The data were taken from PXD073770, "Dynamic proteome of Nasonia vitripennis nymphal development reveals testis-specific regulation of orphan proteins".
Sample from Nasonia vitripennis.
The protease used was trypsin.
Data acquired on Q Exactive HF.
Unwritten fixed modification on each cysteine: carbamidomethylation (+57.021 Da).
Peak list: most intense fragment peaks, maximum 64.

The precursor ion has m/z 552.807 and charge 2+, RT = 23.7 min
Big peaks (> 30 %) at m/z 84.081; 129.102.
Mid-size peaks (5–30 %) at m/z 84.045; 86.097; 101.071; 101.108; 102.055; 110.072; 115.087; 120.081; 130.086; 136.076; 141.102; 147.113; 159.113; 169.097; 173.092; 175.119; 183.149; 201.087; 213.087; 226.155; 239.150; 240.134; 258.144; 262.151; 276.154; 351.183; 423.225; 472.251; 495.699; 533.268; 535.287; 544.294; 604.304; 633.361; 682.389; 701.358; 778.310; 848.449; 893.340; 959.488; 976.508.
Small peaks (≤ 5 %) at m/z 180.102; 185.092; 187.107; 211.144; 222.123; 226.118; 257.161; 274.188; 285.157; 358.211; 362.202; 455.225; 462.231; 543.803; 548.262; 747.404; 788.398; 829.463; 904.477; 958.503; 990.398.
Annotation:
y1 +K	147.113
y2 +E	276.154
y3 +F	423.225
y5 +PL	633.361
y6 +N	747.404
y7 +T	848.449
y8 +Q	976.508
b2 +KQ	257.161
b3 +T	358.211
b4 +N	472.251
b5++ +P	285.157
b6 +L	682.389
b7 +F	829.463
b8 +E	958.503
y1-H2O	129.102
y1-NH3	130.086
y2-H2O	258.144
y8-NH3	959.488
b2-H2O	239.150
b2-NH3	240.134
b4-NH3	455.225
a1	101.108
prec-H2O++	543.803
prec-NH3++	544.294
immonium E-H2O	84.045
immonium K-NH3	84.081
immonium L/I	86.097
immonium Q	101.071
immonium E	102.055
immonium F	120.081
Best match: KQTNPLFEK
Reliability: very strong
Lower-ranked matches: none
Modifications: none
Formula: C50H81N13O15
Theoretical neutral mass: 1103.5975 Da
Bonds covered: 8 of 8
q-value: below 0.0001
Protein match: 60S ribosomal protein L7a (A0A7M6UVP5)
Taxon: Nasonia vitripennis
Measured neutral mass: 1103.599 Da